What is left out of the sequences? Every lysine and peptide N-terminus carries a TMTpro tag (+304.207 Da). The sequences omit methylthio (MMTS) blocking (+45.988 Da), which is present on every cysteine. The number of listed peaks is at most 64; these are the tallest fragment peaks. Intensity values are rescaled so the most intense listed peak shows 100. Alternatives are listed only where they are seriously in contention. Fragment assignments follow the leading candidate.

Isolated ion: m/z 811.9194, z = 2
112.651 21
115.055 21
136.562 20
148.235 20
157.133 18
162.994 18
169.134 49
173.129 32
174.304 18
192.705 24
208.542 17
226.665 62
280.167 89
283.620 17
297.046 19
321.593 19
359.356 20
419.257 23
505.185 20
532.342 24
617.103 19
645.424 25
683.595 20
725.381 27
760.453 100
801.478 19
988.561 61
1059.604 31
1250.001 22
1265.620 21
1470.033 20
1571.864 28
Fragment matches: 419.26 [b1 +N], 532.34 [b2 +L], 645.42 [b3 +L], 760.45 [b4 +D], 988.56 [b6 +ID], 1059.60 [b7 +A]
Interpretation: NLLDIDAPVTVC
Confidence: 99%
Formula: C64[13C]7H120N14[15N]2O22S2; Calculated mass: 1621.8380 Da; Precursor mass error: -8.5 ppm; Bond coverage: 6 of 11; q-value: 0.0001; Protein: Protein phosphatase 3 catalytic subunit alpha (PPP3CA, Q08209); Position in protein: 77-88; Measured neutral mass: 1621.824 Da; Termini: one end was not made by the enzyme; Order not shown by the fragments: I5-D6, P8-C12

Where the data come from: Species sampled: Homo sapiens. Proteins were subjected to digestion with trypsin. Spectra from Orbitrap Exploris 480, fragmentation method HCD.